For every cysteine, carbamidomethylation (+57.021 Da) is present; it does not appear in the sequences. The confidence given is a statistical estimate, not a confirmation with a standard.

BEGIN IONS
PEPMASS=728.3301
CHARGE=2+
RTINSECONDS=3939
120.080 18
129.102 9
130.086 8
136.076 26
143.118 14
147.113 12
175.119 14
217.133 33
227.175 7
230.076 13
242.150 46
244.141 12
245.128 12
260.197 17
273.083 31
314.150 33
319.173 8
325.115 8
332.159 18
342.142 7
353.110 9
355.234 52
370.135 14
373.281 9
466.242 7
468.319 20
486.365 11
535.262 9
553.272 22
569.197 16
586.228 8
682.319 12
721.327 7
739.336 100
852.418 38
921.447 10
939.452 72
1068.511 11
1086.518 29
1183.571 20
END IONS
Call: (+43.01)-DNPFSLGESFGSR [confident, 99%]
Modified residues: carbamylation on the N-terminus; Elemental formula: C62H90N18O23; Backbone bonds with an ion: 10 of 12; Order not fixed by the main ion series: D1-N2, G11-S12
Peak annotations:
120.080 → imm. F
175.119 → y1
217.133 → internal PF-CO
244.141 → y2-H2O
245.128 → internal PF
273.083 → b2
314.150 → internal PFS-H2O
319.173 → y3
332.159 → internal PFS
342.142 → a3
353.110 → b3-NH3
370.135 → b3
466.242 → y4
535.262 → y5-H2O
553.272 → y5
586.228 → b5-H2O
682.319 → y6
721.327 → y7-H2O
739.336 → y7
852.418 → y8
921.447 → y9-H2O
939.452 → y9
1068.511 → y10-H2O
1086.518 → y10
1183.571 → y11

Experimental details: The sample originates from Homo sapiens. Recorded for this sample: clinical group: histologically normal; time: adult; material: CD4+ T cells; extract: basic reversed-phase peptide fractionation; method: basic reversed-phase fractionation, LTQ Orbitrap Elite; fraction: 11. Proteins were cut into peptides with trypsin. The data were collected using HCD fragmentation.